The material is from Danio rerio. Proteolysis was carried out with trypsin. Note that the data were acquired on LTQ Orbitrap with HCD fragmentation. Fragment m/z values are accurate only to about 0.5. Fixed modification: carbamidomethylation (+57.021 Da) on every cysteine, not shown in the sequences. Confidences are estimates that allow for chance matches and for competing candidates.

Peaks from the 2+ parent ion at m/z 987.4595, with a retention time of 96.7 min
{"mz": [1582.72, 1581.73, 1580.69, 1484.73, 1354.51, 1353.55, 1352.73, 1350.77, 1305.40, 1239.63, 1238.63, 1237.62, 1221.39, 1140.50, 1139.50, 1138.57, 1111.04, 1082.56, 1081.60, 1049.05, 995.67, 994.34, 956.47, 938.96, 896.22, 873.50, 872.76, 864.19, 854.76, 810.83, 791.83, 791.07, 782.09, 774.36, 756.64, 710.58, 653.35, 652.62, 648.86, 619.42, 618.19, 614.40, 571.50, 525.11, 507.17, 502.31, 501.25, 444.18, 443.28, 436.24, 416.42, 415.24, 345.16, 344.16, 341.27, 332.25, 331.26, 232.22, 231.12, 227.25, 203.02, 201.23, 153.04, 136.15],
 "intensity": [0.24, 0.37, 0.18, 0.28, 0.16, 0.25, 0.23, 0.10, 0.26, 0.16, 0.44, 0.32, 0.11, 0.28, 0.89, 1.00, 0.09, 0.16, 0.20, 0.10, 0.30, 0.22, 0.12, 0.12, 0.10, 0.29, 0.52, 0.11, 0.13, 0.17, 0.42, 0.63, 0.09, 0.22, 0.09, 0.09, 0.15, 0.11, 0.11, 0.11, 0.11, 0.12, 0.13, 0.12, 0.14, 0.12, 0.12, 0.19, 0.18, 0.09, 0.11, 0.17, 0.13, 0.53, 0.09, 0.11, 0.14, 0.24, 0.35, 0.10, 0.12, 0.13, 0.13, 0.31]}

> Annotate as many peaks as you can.
| m/z | ion |
|---|---|
| 136.15 | Y immonium |
| 203.02 | a2 |
| 231.12 | b2 |
| 331.26 | y3 |
| 444.18 | y4 |
| 501.25 | y5 |
| 614.40 | y6 |
| 774.36 | y7 |
| 791.07 | y15 2+ |
| 872.76 | y16 2+ |
| 994.34 | y9 |
| 1081.60 | y10 |
| 1082.56 | y10 M+1 |
| 1138.57 | y11 |
| 1139.50 | y11 M+1 |
| 1237.62 | y12 |
| 1352.73 | y13 |
| 1580.69 | y15 |

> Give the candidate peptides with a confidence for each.
TEYPMDVGSGYCLGIVGR (confidence 99%)

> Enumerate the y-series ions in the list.
y3, y4, y5, y6, y7, y9, y10, y11, y12, y13, y15 and y16.

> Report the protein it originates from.
Aerolysin-like protein (aep1, Q5CZR5), residues 112 to 129.

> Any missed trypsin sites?
No missed cleavages.